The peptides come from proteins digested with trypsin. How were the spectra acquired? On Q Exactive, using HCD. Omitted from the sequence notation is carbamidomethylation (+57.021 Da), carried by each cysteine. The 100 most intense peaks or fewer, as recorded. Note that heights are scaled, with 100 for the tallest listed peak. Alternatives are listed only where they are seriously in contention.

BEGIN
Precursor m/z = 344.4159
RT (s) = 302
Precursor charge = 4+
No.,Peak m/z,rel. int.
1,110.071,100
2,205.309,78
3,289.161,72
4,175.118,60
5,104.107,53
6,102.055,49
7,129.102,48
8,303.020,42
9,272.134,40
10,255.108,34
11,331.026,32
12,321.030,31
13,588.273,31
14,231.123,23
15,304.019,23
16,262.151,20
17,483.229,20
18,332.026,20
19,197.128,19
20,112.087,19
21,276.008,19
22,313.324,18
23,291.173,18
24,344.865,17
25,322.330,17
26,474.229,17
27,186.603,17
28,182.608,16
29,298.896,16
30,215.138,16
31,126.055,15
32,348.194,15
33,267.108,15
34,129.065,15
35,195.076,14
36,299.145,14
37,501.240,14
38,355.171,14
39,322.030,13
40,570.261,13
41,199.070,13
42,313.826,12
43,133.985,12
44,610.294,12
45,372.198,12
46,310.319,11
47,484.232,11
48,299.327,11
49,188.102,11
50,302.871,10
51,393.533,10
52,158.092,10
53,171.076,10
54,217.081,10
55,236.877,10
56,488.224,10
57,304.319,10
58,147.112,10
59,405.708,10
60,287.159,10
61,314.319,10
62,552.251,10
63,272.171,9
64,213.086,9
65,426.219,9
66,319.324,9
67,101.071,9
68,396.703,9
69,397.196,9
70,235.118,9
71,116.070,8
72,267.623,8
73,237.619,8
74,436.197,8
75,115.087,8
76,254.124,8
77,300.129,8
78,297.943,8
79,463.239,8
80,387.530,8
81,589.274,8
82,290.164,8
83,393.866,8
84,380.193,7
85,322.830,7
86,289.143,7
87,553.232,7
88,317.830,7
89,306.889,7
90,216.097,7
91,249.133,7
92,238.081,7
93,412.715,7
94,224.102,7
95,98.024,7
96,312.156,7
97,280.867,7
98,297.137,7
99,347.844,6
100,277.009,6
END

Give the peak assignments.
175.118 y1 | 289.161 y2 | 436.197 y3 | 216.097 b2 | 610.294 b5 | 405.708 b7++ | 158.092 y1-NH3 | 272.134 y2-NH3 | 372.198 y3-CH4SO | 501.240 y4-CH4SO | 588.273 y5-CH4SO | 199.070 b2-NH3 | 463.239 b4-H2O | 297.137 b5-NH3++ | 396.703 b7-H2O++ | 397.196 b7-NH3++ | 188.102 a2 | 380.193 internal HEI | 102.055 Imm-E | 110.071 Imm-H | 112.087 Imm-R-NH3 | 290.164 y2 13C | 589.274 y5-CH4SO 13C

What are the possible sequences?
NTKHEISEM[Oxidation]NR
ID confidence: 99%

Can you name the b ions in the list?
b2, b5 and b7.

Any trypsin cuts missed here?
The number of missed sites is 1: after K3.